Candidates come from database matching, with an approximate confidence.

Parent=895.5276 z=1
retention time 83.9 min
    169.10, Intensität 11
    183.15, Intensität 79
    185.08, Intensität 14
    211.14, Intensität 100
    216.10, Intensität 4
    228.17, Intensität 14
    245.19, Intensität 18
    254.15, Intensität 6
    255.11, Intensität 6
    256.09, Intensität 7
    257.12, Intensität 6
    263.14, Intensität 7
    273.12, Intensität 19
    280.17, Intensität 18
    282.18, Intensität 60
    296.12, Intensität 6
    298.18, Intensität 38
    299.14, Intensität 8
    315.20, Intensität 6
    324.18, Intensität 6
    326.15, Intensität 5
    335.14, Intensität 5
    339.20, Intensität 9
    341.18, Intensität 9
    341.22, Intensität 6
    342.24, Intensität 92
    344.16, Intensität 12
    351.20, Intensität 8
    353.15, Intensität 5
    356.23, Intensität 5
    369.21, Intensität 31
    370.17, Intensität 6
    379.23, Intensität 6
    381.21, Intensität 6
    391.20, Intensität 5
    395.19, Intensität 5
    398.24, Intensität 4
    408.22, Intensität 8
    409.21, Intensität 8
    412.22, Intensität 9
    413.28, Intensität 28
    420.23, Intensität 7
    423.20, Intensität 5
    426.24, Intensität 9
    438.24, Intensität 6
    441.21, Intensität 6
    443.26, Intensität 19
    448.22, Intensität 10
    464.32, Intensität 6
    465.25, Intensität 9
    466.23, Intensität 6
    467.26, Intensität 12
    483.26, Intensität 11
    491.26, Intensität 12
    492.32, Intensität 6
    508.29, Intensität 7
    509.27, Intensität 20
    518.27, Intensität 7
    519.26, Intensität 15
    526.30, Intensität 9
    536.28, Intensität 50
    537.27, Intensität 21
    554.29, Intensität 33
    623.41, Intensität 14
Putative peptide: GQSPLAPLL
Estimated confidence: confident, 98%
Also possible: -
Modified residues: none
Formula: C41H70N10O12
Monoisotopic mass: 894.5175 Da
Error: +3.2 ppm
Matched intensity: 49%
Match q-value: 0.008
Organism: Homo sapiens
Residues the ladder does not order: G1-S3
Peak annotations: y2 (245.19), b3 (273.12), int. SPL-H2O (280.17), int. PLA (282.18), int. SPL (298.18), y3 (342.24), b4-NH3 (353.15), int. SPLA (369.21), b4 (370.17), int. PLAP (379.23), y4 (413.28), int. QSPL (426.24), b5-H2O (465.25), b5-NH3 (466.23), b5 (483.26), int. PLAPL (492.32), a6 (526.30), b6-H2O (536.28), b6-NH3 (537.27), b6 (554.29), y6 (623.41)

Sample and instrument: The sample was sourced from Homo sapiens. A protease was not used on the sample before the peptides were measured. Data were collected on Orbitrap Fusion.